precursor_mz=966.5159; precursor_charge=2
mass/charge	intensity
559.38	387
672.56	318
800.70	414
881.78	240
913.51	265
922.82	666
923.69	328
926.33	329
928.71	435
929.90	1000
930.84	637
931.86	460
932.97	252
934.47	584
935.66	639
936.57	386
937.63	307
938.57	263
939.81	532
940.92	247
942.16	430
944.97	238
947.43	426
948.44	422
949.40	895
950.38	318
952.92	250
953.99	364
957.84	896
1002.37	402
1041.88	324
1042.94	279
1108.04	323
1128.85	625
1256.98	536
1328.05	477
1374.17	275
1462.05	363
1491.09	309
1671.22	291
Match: QLSIYAQSLQQLNNGVR
Posterior probability: 99%
Elemental formula: C83H138N26O27
Precursor mass error: -2.7 ppm
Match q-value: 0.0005
Measured neutral mass: 1931.017 Da
Peak annotations: p-H2O²⁺ (957.84), y10 (1128.85), y11 (1256.98), y12 (1328.05), y8 (928.71), y7 (800.70), y5 (559.38), y9 (1041.88), y6 (672.56), y13 (1491.09), b12 (1374.17)

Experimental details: This one is from Selaginella moellendorffii. Recorded for this sample: run type: fraction series; material: green tissue; extract: native protein extract, size exclusion chromatography; fraction: SEC fraction 23. The protein sample was treated with trypsin for digestion. Instrument of acquisition: Orbitrap Fusion Lumos. The fragment scans are low resolution (about ±0.5 m/z).